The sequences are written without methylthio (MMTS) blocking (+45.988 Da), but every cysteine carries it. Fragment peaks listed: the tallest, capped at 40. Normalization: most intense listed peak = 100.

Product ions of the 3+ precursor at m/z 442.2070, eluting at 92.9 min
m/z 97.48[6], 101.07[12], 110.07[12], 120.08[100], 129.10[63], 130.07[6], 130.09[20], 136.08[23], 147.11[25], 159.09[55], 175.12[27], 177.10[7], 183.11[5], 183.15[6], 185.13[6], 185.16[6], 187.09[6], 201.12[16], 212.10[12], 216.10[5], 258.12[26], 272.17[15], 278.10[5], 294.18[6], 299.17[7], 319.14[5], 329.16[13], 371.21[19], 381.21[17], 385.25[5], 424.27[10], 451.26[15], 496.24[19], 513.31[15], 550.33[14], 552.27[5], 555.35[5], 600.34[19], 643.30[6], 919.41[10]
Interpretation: KCKEFFDSFK (prob. 99%)
Modified residues: only the fixed ones; Calculated monoisotopic mass: 1323.5992 Da; Precursor mass error: +0.0 ppm; Bonds covered: 7 of 9; Protein match: Valine/tyrosine/tryptophan amino-acid permease 1 (TAT1, P38085); Location: 62-71; Organism: Saccharomyces cerevisiae; Neutral mass: 1323.599 Da
Marked peaks:
147.11 y1
294.18 y2
381.21 y3
496.24 y4
643.30 y5
919.41 y7
278.10 b2
129.10 y1-18
130.09 y1-17
120.08 imm F

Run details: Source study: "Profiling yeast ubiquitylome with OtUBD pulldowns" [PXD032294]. The specimen is from Saccharomyces cerevisiae. Enzyme: trypsin. Spectra were acquired on Q Exactive.